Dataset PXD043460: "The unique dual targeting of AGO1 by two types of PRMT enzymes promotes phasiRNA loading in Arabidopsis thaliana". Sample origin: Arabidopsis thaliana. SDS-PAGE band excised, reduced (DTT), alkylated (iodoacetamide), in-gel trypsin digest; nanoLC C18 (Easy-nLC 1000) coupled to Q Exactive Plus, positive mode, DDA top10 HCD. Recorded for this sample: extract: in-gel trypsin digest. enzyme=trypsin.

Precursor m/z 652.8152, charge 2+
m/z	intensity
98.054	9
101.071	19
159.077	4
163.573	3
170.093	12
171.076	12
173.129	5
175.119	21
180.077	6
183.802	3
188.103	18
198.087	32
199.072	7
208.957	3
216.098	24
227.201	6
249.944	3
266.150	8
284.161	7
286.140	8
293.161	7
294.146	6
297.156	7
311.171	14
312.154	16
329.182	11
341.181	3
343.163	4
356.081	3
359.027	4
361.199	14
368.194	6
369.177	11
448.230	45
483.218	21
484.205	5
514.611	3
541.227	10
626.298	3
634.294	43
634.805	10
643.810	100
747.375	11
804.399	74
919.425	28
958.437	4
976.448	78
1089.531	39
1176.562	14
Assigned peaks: y1 175.119, y2 361.199, y3 448.230, y4 634.294, y5 747.375, y6 804.399, y7 919.425, y8 976.448, y9 1089.531, y10 1176.562, b2 216.098, b3 329.182, y8-H2O 958.437, b2-H2O 198.087, b2-NH3 199.072, b3-H2O 311.171, b3-NH3 312.154, b4-H2O 368.194, b4-NH3 369.177, b5-H2O 483.218, b5-NH3 484.205, b6-NH3 541.227, a1 101.071, a2 188.103, p-H2O(2+) 643.810, internal LGD 286.140, internal LGDG 343.163
Candidate: QSLGDGLE[Carbamidomethyl]SWR (high)
Formula: C55H85N17O20; Mass error: +0.1 ppm; Intensity explained: 84%; Bond coverage: 10 of 10; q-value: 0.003; Precursor neutral mass: 1303.616 Da